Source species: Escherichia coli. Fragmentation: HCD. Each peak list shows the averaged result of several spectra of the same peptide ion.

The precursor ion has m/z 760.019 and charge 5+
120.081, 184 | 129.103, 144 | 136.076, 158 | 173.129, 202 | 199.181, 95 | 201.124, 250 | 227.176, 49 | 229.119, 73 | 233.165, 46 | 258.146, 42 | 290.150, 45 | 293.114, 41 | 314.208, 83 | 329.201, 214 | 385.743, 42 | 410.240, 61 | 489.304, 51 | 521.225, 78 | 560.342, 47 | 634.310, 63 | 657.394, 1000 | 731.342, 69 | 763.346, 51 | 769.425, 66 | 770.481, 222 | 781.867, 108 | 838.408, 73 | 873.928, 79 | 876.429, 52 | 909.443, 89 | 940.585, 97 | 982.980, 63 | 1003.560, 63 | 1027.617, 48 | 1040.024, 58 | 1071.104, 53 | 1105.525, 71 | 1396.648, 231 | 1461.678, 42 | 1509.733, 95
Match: LIGAPPGYVGFDQGGLLTDAVIKHPHAVLLLDEIEK (low)
Matched peaks: y19²⁺ 1071.10 | b2 227.18 | b8 769.43 | y1-H2O 129.10 | y2-H2O 258.15 | a2 199.18 | imm(F) 120.08 | imm(Y) 136.08